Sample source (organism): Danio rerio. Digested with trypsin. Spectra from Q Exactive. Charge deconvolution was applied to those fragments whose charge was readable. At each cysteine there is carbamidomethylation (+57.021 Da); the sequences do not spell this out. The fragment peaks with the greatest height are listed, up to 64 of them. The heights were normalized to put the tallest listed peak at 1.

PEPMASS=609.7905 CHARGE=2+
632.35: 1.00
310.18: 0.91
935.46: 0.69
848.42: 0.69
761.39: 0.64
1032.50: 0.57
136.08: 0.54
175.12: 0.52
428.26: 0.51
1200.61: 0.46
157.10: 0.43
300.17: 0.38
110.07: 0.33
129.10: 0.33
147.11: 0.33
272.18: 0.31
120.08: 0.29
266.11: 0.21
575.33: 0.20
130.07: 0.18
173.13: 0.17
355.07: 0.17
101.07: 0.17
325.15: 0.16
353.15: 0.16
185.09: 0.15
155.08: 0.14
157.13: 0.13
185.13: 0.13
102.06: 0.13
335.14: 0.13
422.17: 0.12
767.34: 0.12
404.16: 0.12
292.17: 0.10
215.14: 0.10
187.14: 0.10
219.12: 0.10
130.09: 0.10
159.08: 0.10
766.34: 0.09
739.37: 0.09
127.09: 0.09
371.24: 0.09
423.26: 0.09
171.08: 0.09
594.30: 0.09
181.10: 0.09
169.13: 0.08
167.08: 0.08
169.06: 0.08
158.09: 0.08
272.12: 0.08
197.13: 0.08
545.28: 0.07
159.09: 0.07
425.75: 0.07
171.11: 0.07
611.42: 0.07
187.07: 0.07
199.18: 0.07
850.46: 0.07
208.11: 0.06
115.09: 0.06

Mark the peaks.
175.12 y(1)+, 371.24 y(3)+, 428.26 y(4)+, 575.33 y(5)+, 632.35 y(6)+, 761.39 y(7)+, 848.42 y(8)+, 935.46 y(9)+, 1032.50 y(10)+, 187.07 b(2)+, 158.09 y(1)-NH3+, 169.06 b(2)-H2O+, 266.11 b(3)-H2O+, 353.15 b(4)-H2O+, 102.06 a(1)+, 159.08 a(2)+, 127.09 internal GP-CO, 155.08 internal GP, 157.10 internal PS-CO, 167.08 internal PS-H2O, 169.13 internal PV-CO, 185.09 internal PS, 197.13 internal PV, 272.12 internal PSS, 120.08 imm. F

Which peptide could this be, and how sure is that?
EGPSSEGFGPVR [high, 99%]

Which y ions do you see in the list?
y1, y3, y4, y5, y6, y7, y8, y9 and y10.